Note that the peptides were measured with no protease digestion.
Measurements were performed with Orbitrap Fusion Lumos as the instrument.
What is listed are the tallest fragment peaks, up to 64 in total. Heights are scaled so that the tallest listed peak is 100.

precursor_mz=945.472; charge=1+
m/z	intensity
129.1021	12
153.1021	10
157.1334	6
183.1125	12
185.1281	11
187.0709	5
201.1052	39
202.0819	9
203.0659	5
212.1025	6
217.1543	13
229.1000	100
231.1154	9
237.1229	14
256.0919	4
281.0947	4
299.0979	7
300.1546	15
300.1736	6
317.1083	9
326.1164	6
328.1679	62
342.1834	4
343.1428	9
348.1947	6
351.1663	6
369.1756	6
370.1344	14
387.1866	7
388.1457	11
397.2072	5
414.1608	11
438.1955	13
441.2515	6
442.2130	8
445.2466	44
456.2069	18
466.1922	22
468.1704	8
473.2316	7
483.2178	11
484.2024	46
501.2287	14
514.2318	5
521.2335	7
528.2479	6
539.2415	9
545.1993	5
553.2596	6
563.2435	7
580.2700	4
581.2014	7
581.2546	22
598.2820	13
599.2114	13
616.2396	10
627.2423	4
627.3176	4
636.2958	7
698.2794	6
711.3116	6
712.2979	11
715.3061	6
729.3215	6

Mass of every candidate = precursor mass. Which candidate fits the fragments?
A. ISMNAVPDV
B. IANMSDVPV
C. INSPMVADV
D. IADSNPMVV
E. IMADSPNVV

D, namely IADSNPMVV.

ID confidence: 0.99
Assigned peaks: a2 (157.1334); b2 (185.1281); y2 (217.1543); int(DSN-H2O) (299.0979); b3 (300.1546); int(DSN) (317.1083); int(PMV) (328.1679); int(NPM) (343.1428); y3 (348.1947); b4-H2O (369.1756); b4 (387.1866); int(ADSN) (388.1457); int(DSNP) (414.1608); int(NPMV) (442.2130); y4 (445.2466); a5 (473.2316); b5-H2O (483.2178); b5-NH3 (484.2024); b5 (501.2287); b6-H2O (580.2700); b6-NH3 (581.2546); b6 (598.2820); b7-H2O (711.3116); b7-NH3 (712.2979); b7 (729.3215)